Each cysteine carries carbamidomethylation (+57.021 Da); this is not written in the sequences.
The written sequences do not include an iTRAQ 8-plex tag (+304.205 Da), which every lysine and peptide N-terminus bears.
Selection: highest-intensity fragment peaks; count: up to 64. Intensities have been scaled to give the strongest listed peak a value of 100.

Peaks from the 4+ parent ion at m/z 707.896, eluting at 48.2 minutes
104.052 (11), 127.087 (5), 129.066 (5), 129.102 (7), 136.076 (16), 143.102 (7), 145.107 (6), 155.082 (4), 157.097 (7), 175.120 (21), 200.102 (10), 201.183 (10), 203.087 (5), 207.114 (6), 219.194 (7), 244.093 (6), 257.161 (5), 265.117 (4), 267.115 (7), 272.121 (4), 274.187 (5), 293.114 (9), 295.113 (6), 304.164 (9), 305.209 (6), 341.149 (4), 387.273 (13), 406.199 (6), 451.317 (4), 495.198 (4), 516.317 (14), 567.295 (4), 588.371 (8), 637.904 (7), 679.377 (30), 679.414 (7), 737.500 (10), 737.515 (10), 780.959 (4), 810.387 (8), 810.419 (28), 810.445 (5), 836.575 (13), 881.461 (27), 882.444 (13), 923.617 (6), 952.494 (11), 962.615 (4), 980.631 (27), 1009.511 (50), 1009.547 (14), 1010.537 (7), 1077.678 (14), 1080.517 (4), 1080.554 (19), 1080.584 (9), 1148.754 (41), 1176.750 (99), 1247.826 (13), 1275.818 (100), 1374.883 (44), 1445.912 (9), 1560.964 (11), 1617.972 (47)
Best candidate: KVSGPVVVADGMAGAAMYELVR
Estimated probability: 0.99
Mods: only the fixed ones
Monoisotopic mass: 2827.5550 Da
Intensity explained: 80%
Source protein: V-type proton ATPase catalytic subunit A (Ahy_A04g021649, A0A445DLJ6)
Location: 110-131
Taxon: Arachis hypogaea
Neutral mass: 2827.555 Da
Fragment matches:
y1	175.120
y2	274.187
y3	387.273
y4	516.317
y5	679.377
y6	810.419
y7	881.461
y8	952.494
y9	1009.511
y10	1080.554
b1	737.515
b2	836.575
b3	923.617
b4	980.631
b5	1077.678
b6	1176.750
b7	1275.818
b8	1374.883
b9	1445.912
b10	1560.964
b11	1617.972
y2-17	257.161
b4-18	962.615
a6	1148.754
a7	1247.826
internal-GP-28	127.087
internal-AG	129.066
internal-GP	155.082
internal-AGA	200.102
internal-ADG	244.093
internal-YE-28	265.117
internal-MY-28	267.115
internal-YE	293.114
internal-MY	295.113
internal-YEL	406.199
imm. M	104.052
imm. Y	136.076

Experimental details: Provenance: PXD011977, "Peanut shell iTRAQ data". Species: Arachis hypogaea. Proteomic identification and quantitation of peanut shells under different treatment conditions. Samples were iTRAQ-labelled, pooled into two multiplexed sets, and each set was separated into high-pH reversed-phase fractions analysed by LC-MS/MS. Recorded for this sample: run type: fraction series; material: shell; extract: high-pH reversed-phase peptide fraction; itraq channels: mixed treatment conditions. Enzymatic digestion was performed using trypsin. Tandem mass spectra were obtained on TripleTOF 5600.